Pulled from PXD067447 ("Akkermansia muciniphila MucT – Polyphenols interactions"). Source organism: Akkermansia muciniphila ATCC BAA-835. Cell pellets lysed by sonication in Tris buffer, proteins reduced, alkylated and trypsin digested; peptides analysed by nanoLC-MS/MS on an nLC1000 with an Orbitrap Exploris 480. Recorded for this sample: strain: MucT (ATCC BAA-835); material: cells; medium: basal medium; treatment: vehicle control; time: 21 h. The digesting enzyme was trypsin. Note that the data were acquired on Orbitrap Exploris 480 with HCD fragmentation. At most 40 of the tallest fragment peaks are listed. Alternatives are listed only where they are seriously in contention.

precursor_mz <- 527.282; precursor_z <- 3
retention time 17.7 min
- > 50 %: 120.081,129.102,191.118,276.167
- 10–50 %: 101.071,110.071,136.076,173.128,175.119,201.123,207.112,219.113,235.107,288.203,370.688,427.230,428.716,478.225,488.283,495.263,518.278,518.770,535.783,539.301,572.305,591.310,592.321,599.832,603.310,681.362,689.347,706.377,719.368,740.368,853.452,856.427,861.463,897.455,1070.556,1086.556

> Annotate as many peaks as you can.
- 175.12: y1 +R
- 276.17: y2 +T
- 478.23: y4 +SD
- 591.31: y5 +I
- 719.37: y6 +Q
- 856.43: y7 +H
- 428.72: y7^2+
- 1070.56: y9 +TI
- 535.78: y9^2+
- 599.83: y10^2+ +K
- 681.36: y11^2+ +Y
- 219.11: b2 +AF
- 861.46: b7
- 495.26: b8^2+ +Q
- 191.12: a2
- 101.07: Imm-Q
- 110.07: Imm-H
- 120.08: Imm-F
- 136.08: Imm-Y

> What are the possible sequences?
AFYKTIHQISDTR, almost certain, 99%
Probable co-eluting peptide: SILHDAELR/2 at m/z 527.29, with b2 201.12, y2 288.20, y4 488.28, y5 603.31, y6 740.37, y7 853.45